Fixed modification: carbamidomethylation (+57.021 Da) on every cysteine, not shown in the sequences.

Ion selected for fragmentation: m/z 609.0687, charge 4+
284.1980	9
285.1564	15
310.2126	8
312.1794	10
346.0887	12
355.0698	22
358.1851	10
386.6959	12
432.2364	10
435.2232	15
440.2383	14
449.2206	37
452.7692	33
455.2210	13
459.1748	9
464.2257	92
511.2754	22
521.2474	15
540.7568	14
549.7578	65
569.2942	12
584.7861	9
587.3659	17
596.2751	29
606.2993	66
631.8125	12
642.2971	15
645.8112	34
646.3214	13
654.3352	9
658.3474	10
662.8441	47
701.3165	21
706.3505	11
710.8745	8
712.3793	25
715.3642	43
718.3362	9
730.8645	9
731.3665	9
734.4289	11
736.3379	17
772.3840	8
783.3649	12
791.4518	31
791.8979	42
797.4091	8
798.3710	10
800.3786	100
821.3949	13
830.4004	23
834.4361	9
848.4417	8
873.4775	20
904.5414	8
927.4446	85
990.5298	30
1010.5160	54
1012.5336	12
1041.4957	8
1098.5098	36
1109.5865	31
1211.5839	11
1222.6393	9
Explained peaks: IIG internal = 284.20, IGN internal = 285.16, VPI internal = 310.21, y2 = 312.18, b3 = 346.09, y6++ = 358.19, y3 = 440.24, b8++ = 449.22, y8-H2O++ = 455.22, b4 = 459.17, y8++ = 464.23, y4 = 511.28, y9++ = 521.25, y10-H2O++ = 540.76, y10++ = 549.76, y11++ = 606.30, y12-NH3++ = 654.34, y5 = 658.35, y12++ = 662.84, b6 = 701.32, y13++ = 712.38, y6 = 715.36, a7 = 772.38, b7 = 800.38, y7 = 830.40, y8 = 927.44, b9 = 1010.52, y9 = 1041.50, y10 = 1098.51, b10 = 1109.59, y11 = 1211.58
Candidate sequences: {"DDDLKNVPIVIIGNPDGFAQHR": 0.99}
Mods: none; Formula: C107H169N31O34; Monoisotopic mass: 2432.2448 Da; Explained intensity: 64%; Bonds covered: 17 of 21; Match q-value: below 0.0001; From protein: Response regulator FrzS (frzS, Q1D4U9); Taxon: Myxococcus xanthus

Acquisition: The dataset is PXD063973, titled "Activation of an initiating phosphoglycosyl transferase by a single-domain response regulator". The biological source of the sample is Myxococcus xanthus DK 1622. Recorded for this sample: strain: DK1622 background; material: cells. The digest was prepared with trypsin. Which instrument and fragmentation? Orbitrap Exploris 480 and HCD.